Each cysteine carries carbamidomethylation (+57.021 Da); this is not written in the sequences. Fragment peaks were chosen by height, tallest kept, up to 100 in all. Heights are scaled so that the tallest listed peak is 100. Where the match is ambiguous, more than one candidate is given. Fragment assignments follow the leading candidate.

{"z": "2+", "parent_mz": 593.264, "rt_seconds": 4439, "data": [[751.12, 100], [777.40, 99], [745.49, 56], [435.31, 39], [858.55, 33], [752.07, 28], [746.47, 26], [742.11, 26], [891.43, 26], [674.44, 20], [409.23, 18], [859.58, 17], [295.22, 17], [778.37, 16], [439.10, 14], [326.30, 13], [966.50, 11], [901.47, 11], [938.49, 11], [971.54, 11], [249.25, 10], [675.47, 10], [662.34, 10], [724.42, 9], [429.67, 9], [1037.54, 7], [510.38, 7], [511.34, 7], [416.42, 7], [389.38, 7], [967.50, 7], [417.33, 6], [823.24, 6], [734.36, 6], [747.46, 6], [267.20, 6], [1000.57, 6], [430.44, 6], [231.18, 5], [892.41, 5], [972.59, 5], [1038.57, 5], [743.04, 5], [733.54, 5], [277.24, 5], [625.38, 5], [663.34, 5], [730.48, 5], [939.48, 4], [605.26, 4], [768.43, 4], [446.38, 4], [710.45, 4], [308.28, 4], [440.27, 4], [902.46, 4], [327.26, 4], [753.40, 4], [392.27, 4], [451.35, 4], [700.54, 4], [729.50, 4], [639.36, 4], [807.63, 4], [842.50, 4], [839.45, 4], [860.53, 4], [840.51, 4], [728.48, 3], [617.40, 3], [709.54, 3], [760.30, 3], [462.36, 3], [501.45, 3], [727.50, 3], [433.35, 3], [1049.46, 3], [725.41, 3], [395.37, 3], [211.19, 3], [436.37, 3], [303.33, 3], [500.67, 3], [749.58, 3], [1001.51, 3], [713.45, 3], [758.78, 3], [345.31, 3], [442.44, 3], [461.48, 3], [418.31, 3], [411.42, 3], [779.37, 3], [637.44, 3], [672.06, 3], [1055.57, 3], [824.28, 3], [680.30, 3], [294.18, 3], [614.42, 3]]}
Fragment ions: 267.20 is a2, 295.22 is b2, 392.27 is b3-NH3, 409.23 is b3, 435.31 is y3, 436.37 is y3 13C, 662.34 is y5-H2O, 680.30 is y5, 734.36 is b6-NH3, 777.40 is y6, 778.37 is y6 13C, 891.43 is y7, 892.41 is y7 13C
Top hit: M[+15.9949]FNPNMPYR
ID confidence: 99%
Backbone bonds with an ion: 4 of 8
Observed mass: 1184.513 Da
Residues whose order the peaks leave open: M1-F2, N5-M6, P7-R9

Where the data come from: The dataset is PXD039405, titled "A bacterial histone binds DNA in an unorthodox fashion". Sample conditions: organism: Bdellovibrio bacteriovorus; material: cells; extract: sucrose gradient top fraction (soluble cytosolic proteins); method: LTQ Orbitrap Velos, CID, 120 min stepped gradient. Protease: trypsin. Ion dissociation was performed by CID. Expect fragment mass errors of up to 0.5 m/z.